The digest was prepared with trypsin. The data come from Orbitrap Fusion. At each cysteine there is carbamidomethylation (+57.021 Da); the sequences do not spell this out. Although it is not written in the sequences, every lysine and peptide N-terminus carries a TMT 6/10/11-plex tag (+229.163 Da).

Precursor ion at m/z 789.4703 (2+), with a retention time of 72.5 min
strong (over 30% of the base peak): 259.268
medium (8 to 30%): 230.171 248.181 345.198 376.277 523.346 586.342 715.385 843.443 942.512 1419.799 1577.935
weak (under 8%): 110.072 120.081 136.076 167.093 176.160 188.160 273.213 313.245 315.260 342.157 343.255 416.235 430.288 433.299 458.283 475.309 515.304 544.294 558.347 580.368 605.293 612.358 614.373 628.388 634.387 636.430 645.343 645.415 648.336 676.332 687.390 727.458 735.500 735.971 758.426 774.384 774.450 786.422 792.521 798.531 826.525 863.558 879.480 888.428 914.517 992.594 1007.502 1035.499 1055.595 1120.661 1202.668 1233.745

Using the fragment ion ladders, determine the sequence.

The neutral mass is 1576.926 Da for the 2+ precursor at m/z 789.4703.

y series | from C-terminus | start H2O + H+ (19.018):
y1 376.277: +357.259 = K(+229.16)
y2 523.346: +147.069 = F
y3 636.430: +113.084 = L/I
y4 735.500: +99.070 = V
y5 792.521: +57.021 = G
y6 863.558: +71.037 = A
y7 992.594: +129.036 = E
y8 1120.661: +128.067 = Q
y9 1233.745: +113.084 = L/I
End of the y ladder to MH+: 344.19 = D with the terminal +229.16

b series, reading in from the N-terminus, initial value a proton (1.007):
b1 345.198: +344.191 = D with the terminal +229.16
b2 458.283: +113.085 = L/I
b3 586.342: +128.059 = Q
b4 715.385: +129.043 = E
b5 786.422: +71.037 = A
b6 843.443: +57.021 = G
b7 942.512: +99.069 = V
b8 1055.595: +113.083 = L/I
b9 1202.668: +147.073 = F
The whole peptide (MH+ - H2O) lies 357.25 above the last b ion, matching K(+229.16)

The peptide comes out as DLQEAGVLFK, calculated mass 1576.923 Da. The ladders do not distinguish L from I.

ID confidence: 0.99
What each peak is: [(376.277, "y1"), (523.346, "y2"), (636.430, "y3"), (735.500, "y4"), (792.521, "y5"), (863.558, "y6"), (992.594, "y7"), (1120.661, "y8"), (1233.745, "y9"), (345.198, "b1"), (458.283, "b2"), (586.342, "b3"), (715.385, "b4"), (786.422, "b5"), (843.443, "b6"), (942.512, "b7"), (1055.595, "b8"), (1202.668, "b9"), (430.288, "a2"), (558.347, "a3"), (687.390, "a4"), (758.426, "a5"), (914.517, "a7"), (1577.935, "precursor"), (120.081, "immonium F"), (230.171, "cleaved tag")]